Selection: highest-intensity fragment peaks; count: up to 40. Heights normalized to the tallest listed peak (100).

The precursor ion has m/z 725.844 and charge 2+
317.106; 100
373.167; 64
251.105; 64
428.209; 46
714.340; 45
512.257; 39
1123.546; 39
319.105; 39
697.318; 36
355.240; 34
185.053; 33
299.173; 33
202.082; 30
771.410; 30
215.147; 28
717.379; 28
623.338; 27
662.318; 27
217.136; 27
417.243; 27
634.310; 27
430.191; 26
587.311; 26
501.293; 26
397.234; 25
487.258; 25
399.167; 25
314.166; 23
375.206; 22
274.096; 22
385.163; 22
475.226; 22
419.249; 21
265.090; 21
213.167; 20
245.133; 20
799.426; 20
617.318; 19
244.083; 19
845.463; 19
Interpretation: SNDIVNAIMELTM
How sure: moderate, 75%
Competing matches: none of these, very weak, 25%
Fragment annotation:
317.106; 100 b3
373.167; 64 ?
251.105; 64 y2
428.209; 46 ?
714.340; 45 b7
512.257; 39 ?
1123.546; 39 ?
319.105; 39 ?
697.318; 36 b7-NH3
355.240; 34 ?
185.053; 33 b2-NH3
299.173; 33 internal NAI
202.082; 30 b2
771.410; 30 ?
215.147; 28 ?
717.379; 28 ?
623.338; 27 ?
662.318; 27 ?
217.136; 27 ?
417.243; 27 ?
634.310; 27 ?
430.191; 26 b4
587.311; 26 ?
501.293; 26 ?
397.234; 25 ?
487.258; 25 internal IMEL
399.167; 25 ?
314.166; 23 ?
375.206; 22 ?
274.096; 22 ?
385.163; 22 ?
475.226; 22 y4-H2O
419.249; 21 ?
265.090; 21 ?
213.167; 20 ?
245.133; 20 ?
799.426; 20 ?
617.318; 19 ?
244.083; 19 ?
845.463; 19 ?

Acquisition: The sample was sourced from Rattus norvegicus. The study asks how donor age affects liver graft quality during normothermic ex vivo machine perfusion. Livers from 3- and 12-month-old rats were either perfused for 6 hours at 37 °C or kept in static cold storage as reference (6 per group). Liver tissue and bile after perfusion were analysed by label-free proteomics. Protease used: trypsin. Which instrument? impact II.